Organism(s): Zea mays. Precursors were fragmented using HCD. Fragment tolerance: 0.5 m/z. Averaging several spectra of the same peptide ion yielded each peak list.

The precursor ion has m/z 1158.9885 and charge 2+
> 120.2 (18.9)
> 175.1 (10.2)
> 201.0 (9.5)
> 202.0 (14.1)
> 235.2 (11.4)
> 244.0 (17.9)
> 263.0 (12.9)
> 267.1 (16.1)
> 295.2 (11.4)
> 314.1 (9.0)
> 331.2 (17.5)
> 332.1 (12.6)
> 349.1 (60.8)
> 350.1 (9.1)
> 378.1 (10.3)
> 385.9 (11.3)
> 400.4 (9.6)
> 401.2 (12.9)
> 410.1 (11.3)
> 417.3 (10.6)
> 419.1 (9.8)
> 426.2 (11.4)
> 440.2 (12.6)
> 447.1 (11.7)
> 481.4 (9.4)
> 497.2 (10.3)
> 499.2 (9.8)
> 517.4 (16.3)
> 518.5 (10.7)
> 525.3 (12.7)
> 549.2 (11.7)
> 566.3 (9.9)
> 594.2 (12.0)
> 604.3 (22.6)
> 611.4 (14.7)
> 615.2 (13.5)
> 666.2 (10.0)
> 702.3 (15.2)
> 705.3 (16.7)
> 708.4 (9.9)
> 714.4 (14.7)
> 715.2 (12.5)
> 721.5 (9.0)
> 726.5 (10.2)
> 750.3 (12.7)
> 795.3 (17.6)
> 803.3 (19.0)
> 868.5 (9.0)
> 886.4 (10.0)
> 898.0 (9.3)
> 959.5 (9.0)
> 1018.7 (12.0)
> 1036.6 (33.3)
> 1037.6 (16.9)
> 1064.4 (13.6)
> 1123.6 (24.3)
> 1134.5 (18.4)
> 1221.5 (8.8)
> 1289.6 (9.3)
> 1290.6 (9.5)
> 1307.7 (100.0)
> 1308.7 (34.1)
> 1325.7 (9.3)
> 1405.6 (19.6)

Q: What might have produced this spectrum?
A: NSFFDDSVPSSPAYTSGFS(ph)PK
Match confidence: probable, 95%

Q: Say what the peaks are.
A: 120.2 = imm F, 202.0 = b2+, 244.0 = y2+, 331.2 = b3-H2O+, 349.1 = b3+, 350.1 = b3+ iso1, 517.4 = y5-H3PO4+, 594.2 = b5-NH3+, 604.3 = y6-H3PO4+, 611.4 = b5+ or y11++, 615.2 = y5+, 702.3 = y6+, 705.3 = y7-H3PO4+, 726.5 = b6+, 795.3 = b7-H2O+, 803.3 = y7+, 868.5 = y8-H3PO4+, 1036.6 = y10-H3PO4+, 1037.6 = y10-H3PO4+ iso1, 1123.6 = y11-H3PO4+, 1134.5 = y10+, 1221.5 = y11+, 1290.6 = y12-H2O+, 1307.7 = y13-H3PO4+, 1405.6 = y13+